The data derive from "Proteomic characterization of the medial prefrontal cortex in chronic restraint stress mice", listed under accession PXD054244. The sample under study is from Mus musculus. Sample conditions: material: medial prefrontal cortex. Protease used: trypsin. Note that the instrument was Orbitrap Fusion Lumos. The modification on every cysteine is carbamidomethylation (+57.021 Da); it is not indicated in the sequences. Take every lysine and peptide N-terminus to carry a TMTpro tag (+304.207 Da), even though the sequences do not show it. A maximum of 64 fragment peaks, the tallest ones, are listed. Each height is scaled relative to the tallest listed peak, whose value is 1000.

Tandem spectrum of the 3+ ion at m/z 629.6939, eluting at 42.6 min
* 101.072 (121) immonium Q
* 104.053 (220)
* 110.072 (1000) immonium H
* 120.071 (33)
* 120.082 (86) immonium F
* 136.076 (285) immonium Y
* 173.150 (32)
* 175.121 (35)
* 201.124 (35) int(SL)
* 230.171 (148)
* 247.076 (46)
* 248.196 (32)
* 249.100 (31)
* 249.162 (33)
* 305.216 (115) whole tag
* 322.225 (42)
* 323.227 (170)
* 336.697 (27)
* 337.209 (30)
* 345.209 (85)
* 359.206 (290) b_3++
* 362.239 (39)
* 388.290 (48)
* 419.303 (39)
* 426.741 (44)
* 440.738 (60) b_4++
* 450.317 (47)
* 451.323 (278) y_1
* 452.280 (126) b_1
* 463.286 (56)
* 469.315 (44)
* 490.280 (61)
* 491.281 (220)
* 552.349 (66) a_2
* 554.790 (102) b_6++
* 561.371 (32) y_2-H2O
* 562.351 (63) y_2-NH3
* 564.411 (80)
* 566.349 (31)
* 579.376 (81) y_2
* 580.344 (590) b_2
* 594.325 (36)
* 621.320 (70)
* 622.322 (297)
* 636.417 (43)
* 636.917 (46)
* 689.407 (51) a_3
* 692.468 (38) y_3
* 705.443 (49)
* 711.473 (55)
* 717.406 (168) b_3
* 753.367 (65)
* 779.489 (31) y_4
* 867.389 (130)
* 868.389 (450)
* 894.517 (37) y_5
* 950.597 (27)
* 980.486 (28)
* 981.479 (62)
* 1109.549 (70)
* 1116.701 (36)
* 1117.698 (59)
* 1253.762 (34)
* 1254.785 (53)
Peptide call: FQHYLDSLQK
Reliability: 99%
Not ruled out: n/a
Mods: only the fixed ones
Chemical formula: C75[13C]14H137N17[15N]4O23
Cleavages seen: 9 of 9
Protein: Cytosolic carboxypeptidase 6 (Agbl4, Q09LZ8)
Position in protein: 174-183
Organism: Mus musculus
Residues whose order the peaks leave open: none